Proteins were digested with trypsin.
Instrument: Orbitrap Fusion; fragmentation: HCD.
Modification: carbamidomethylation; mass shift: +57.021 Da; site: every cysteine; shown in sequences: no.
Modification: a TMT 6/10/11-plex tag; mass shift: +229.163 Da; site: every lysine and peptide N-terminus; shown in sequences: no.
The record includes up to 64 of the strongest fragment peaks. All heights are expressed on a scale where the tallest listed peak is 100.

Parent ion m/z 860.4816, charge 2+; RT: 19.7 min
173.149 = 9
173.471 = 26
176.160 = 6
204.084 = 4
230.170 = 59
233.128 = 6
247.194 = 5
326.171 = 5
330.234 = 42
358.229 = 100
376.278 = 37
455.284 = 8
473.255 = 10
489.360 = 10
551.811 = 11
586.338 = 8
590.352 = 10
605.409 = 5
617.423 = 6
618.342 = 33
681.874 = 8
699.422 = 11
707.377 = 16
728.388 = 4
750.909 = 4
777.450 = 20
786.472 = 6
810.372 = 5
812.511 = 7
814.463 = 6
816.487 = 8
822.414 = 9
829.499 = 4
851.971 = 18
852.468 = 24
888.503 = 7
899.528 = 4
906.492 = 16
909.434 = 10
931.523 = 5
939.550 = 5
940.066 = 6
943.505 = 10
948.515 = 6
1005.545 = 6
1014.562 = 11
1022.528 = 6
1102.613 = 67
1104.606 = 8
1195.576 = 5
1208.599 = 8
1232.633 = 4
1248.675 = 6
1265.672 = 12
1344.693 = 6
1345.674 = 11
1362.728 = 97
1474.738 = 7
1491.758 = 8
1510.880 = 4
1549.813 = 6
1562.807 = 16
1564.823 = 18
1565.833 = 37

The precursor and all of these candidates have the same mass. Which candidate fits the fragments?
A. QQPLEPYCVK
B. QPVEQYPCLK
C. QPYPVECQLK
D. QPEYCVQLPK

C, QPYPVECQLK.

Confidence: very strong, 99%
What each peak is: 230.17 = cleaved tag, 326.17 = internal-PVE, 330.23 = a1, 358.23 = b1, 376.28 = y1, 455.28 = b2, 489.36 = y2, 551.81 = y7^2, 590.35 = a3, 617.42 = y3, 618.34 = b3, 681.87 = y9^2, 777.45 = y4, 786.47 = a5, 814.46 = b5, 851.97 = prec-17^2, 852.47 = prec-17^2 isotope, 906.49 = y5, 943.51 = b6, 1005.55 = y6, 1102.61 = y7, 1265.67 = y8, 1344.69 = b9, 1362.73 = y9